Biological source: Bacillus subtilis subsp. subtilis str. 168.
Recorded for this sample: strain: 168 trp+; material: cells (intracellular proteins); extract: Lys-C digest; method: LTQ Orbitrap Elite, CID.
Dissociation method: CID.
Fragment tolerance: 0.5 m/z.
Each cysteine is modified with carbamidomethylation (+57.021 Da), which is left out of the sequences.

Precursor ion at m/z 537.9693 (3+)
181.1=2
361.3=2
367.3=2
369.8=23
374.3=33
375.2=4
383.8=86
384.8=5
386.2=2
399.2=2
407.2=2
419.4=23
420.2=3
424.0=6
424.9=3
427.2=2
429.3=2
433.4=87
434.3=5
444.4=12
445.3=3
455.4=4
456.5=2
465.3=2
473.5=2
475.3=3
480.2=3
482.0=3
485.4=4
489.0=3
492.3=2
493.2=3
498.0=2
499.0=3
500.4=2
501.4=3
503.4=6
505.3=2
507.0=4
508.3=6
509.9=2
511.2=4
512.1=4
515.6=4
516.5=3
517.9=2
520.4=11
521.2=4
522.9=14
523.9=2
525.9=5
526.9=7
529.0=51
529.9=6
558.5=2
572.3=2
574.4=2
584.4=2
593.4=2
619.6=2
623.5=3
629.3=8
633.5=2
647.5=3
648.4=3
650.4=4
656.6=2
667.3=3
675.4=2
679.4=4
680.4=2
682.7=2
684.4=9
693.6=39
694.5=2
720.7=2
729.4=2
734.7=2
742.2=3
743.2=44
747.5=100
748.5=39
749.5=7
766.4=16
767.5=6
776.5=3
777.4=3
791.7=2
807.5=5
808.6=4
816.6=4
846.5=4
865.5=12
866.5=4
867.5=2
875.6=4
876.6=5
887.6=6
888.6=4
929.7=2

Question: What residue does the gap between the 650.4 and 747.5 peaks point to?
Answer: The spacing comes out at 97.1. That corresponds to proline (P), residue mass 97.1.

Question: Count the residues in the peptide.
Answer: The peptide has 15 residues.

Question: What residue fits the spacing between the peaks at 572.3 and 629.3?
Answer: The gap is 57.0, which matches glycine (G), residue mass 57.0.

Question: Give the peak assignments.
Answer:
480.2 → y4
650.4 → y6
747.5 → y7
374.3 → y7 2+
846.5 → y8
572.3 → b5
629.3 → b6
766.4 → b7
383.8 → b7 2+
865.5 → b8
433.4 → b8 2+
684.4 → y13-NH3 2+ or y13-H2O 2+
748.5 → y7 iso1
767.5 → b7 iso1
866.5 → b8 iso1

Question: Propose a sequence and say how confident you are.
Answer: NIRTSGHVPGIIYGK (prob. 99%)